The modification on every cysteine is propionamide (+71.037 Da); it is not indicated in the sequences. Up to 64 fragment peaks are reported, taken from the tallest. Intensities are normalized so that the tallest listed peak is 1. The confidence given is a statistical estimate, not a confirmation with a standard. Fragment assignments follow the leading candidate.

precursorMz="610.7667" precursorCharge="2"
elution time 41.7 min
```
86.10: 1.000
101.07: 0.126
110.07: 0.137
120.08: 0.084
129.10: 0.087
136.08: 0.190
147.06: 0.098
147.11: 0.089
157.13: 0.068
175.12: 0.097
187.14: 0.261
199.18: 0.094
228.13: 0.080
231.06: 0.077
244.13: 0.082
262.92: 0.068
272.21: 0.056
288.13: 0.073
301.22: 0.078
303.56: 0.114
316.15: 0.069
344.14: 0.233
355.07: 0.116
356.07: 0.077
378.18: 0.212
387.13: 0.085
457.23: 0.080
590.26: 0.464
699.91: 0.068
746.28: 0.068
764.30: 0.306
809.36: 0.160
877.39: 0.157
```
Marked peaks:
147.11 → y1
378.18 → y3
590.26 → y5
764.30 → y6
877.39 → y7
231.06 → b2
344.14 → b3
457.23 → b4
129.10 → y1-H2O
316.15 → a3
288.13 → internal LC
387.13 → internal CPD
86.10 → imm(L/I)
Match: DDILCPDCGK (confidence 0.99)
Precursor mass error: -2.0 ppm; Bond coverage: 6 of 9; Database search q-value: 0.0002; Taxon: Bos taurus; Measured neutral mass: 1219.519 Da; Residues the ladder does not order: P6-D7, C8-G9

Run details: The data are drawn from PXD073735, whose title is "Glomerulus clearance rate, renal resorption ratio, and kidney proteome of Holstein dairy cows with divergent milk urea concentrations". Taxon: Bos taurus. The sample: strain: German Holstein; material: kidney cortex and medulla; medium: total mixed ration, 15% crude protein. Proteolytic enzyme: trypsin. Instrument for these spectra: Q Exactive HF.